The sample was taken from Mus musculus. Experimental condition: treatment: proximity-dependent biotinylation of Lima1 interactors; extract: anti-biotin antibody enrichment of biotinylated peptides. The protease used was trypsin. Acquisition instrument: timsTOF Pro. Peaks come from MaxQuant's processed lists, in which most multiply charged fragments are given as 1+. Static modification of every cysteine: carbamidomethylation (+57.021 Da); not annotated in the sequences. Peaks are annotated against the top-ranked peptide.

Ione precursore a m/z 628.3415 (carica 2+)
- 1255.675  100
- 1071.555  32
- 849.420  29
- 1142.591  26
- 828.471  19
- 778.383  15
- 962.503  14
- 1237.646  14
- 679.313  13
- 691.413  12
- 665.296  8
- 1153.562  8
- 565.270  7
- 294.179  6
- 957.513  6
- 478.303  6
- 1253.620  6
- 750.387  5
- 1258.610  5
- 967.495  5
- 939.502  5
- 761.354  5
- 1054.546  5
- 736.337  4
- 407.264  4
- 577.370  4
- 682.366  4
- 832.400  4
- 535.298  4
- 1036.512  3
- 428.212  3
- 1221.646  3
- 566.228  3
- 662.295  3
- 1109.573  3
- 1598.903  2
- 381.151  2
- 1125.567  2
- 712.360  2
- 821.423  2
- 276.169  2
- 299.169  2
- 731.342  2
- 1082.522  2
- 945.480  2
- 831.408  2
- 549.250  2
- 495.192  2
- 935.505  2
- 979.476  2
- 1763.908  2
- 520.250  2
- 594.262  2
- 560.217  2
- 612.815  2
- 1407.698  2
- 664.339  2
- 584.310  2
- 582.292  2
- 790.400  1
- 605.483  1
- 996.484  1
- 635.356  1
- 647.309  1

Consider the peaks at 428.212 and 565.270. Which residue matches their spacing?
A residue mass of 137.059, that of histidine (H), matches the observed gap of 137.058.

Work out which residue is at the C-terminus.
Lysine, written K.

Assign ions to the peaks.
276.17: y2-H2O, 294.18: y2, 299.17: b3, 381.15: internal NEH, 407.26: y3, 428.21: b4, 478.30: y4, 495.19: internal NEHN, 565.27: b5, 577.37: y5, 679.31: b6, 691.41: y6, 750.39: a7, 761.35: b7-NH3, 778.38: b7, 821.42: a8, 828.47: y7, 831.41: b8-H2O, 832.40: b8-NH3, 849.42: b8, 939.50: y8-H2O, 945.48: b9-NH3, 957.51: y8, 962.50: b9, 1071.56: y9, 1109.57: b10, 1125.57: y10-NH3, 1142.59: y10, 1255.68: precursor

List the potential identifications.
LANEHNVALFK, very strong

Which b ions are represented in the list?
b3, b4, b5, b6, b7, b8, b9 and b10.